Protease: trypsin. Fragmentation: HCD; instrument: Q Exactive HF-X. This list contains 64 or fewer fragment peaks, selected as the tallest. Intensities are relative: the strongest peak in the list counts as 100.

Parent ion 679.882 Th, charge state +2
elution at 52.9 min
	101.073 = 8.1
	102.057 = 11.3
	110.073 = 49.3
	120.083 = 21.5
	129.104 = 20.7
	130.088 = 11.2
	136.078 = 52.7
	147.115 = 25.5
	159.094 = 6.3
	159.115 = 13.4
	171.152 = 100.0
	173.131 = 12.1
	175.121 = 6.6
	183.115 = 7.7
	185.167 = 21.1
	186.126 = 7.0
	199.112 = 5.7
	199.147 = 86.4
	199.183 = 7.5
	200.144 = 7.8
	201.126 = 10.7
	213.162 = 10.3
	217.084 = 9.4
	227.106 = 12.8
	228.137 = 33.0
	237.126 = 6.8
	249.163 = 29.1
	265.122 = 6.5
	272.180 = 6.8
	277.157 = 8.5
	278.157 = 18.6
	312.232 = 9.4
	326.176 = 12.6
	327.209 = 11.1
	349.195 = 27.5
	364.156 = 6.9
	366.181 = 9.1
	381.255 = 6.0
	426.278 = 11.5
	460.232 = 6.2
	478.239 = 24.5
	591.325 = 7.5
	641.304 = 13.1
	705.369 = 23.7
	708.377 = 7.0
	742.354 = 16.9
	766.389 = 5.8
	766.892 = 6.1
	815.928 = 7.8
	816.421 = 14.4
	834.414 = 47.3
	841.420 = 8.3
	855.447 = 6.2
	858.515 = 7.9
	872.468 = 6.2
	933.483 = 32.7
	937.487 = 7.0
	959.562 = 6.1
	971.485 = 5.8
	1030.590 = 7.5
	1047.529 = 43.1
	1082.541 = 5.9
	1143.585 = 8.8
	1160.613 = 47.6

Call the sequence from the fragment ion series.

Taking the precursor at m/z 679.882 with its charge of 2+, we get a neutral mass of 1357.749 Da.

y series | from C-terminus | start H2O + H+ (19.018):
y1 147.115: +128.097 = K
y2 278.157: +131.042 = M
y3 349.195: +71.038 = A
y4 478.239: +129.044 = E
y5 591.325: +113.086 = L/I
y6 705.369: +114.044 = N
y7 834.414: +129.045 = E
y8 933.483: +99.069 = V
y9 1047.529: +114.046 = N
y10 1160.613: +113.084 = L/I
Gap from the last y ion to MH+: 198.14 = a gap consistent with V + V

b series, N-terminal end first, starting from the mass of a proton (1.007):
b2 199.147: +198.140 = a gap consistent with V + V
b3 312.232: +113.085 = L/I
b4 426.278: +114.046 = N

Combined: <gap 198.140>LNVENLEAMK. These steps give only the mass of each gap. Read L as L or I.

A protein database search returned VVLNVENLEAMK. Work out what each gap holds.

198.140 = VV (calculated 198.137)
Its calculated mass is 1357.728 Da, and the precursor gives 1357.749.

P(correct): 99%
Peak identities: 147.115 y1 +K; 278.157 y2 +M; 349.195 y3 +A; 478.239 y4 +E; 591.325 y5 +L; 705.369 y6 +N; 834.414 y7 +E; 933.483 y8 +V; 1047.529 y9 +N; 1160.613 y10 +L; 199.147 b2 +VV; 312.232 b3 +L; 426.278 b4 +N; 129.104 y1-H2O; 130.088 y1-NH3; 460.232 y4-H2O; 1143.585 y10-NH3; 171.152 a2; 185.167 internal VL-CO; 213.162 internal VL; 228.137 internal LN; 327.209 internal VLN; 102.057 E immonium